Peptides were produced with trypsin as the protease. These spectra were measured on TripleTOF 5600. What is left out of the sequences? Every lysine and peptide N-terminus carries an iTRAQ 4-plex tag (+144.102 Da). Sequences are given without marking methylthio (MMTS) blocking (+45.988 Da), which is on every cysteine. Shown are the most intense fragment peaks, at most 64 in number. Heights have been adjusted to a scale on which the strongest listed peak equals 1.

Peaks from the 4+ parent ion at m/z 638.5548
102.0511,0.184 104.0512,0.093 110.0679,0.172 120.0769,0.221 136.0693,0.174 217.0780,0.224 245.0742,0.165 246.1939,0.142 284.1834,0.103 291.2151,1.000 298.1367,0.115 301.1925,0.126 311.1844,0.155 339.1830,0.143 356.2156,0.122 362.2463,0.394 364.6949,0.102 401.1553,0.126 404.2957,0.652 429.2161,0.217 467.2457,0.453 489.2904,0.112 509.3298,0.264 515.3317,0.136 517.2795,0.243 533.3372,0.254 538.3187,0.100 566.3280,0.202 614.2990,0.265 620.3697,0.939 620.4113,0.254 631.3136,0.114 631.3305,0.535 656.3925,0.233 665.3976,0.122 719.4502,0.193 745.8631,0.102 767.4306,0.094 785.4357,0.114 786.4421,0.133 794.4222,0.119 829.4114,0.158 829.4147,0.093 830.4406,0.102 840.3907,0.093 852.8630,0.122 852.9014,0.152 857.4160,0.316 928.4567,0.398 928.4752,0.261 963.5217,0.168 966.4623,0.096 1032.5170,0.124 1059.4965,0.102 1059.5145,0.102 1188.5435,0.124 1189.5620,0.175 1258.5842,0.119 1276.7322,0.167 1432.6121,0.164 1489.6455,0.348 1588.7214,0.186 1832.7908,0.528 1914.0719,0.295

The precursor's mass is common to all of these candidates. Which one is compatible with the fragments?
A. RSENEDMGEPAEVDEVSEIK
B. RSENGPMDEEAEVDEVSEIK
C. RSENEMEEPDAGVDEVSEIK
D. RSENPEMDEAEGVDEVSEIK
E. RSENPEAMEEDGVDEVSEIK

Option E. Counting the matched b and y ions gives 11 for A, 11 for B, 12 for C, 15 for D and 18 for E.

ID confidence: confident, 99%
Matched peaks:
104.0512: imm(M)
291.2151: y1
364.6949: b5 2+
404.2957: y2
429.2161: b6 2+
489.2904: a3
515.3317: y3-H2O
517.2795: b3
533.3372: y3
614.2990: b4-NH3
620.3697: y4
631.3305: b4
719.4502: y5
840.3907: b6-NH3
857.4160: b6
928.4567: b7
963.5217: y7
1059.4965: b8
1188.5435: b9
1432.6121: b11
1489.6455: b12
1588.7214: b13
1832.7908: b15
Likely co-fragmented peptide: GHQVVEDGYEFFAK/3 at m/z 638.67, with b3 467.2457, y4 656.3925, y5 785.4357, b10 1258.5842